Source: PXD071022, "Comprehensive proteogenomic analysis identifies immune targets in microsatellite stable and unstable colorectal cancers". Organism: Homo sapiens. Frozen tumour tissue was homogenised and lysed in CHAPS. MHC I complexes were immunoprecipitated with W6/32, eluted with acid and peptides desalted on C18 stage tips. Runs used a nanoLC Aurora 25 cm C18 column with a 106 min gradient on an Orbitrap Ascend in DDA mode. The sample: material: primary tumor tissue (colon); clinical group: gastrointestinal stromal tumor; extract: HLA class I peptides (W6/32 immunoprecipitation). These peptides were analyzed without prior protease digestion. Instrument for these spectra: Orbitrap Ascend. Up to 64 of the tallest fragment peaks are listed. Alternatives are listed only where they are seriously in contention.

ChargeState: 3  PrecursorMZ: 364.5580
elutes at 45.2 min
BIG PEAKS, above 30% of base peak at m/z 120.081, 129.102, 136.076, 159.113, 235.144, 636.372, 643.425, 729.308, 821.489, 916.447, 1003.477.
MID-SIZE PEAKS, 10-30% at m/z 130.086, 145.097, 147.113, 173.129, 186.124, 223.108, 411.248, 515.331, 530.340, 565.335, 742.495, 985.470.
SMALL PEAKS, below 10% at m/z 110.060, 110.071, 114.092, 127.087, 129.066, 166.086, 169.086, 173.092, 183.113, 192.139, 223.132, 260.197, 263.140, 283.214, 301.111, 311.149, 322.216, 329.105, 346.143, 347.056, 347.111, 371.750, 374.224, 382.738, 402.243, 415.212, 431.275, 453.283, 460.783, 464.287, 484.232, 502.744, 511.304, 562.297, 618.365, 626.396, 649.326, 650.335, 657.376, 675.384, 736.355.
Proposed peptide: SVYVLVRQK
How sure: very high
Formula: C50H86N14O13; Matched intensity: 29%; Bond coverage: 6 of 8; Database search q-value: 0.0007; Neutral mass: 1090.652 Da; Order not shown by the fragments: S1-V2, R7-Q8
Matched peaks:
147.113	y1 +K
431.275	y3 +RQ
530.340	y4 +V
643.425	y5 +L
322.216	y5++
742.495	y6 +V
371.750	y6++
453.283	y7++ +Y
129.102	y1-H2O
130.086	y1-NH3
626.396	y5-NH3
159.113	a2
136.076	imm. Y
Looks chimeric with: ATVGKATGFLK, 3+, precursor 364.89. Ions: b2 173.092, y2 260.197, y4 464.287, y5 565.335, y6 636.372, y8 821.489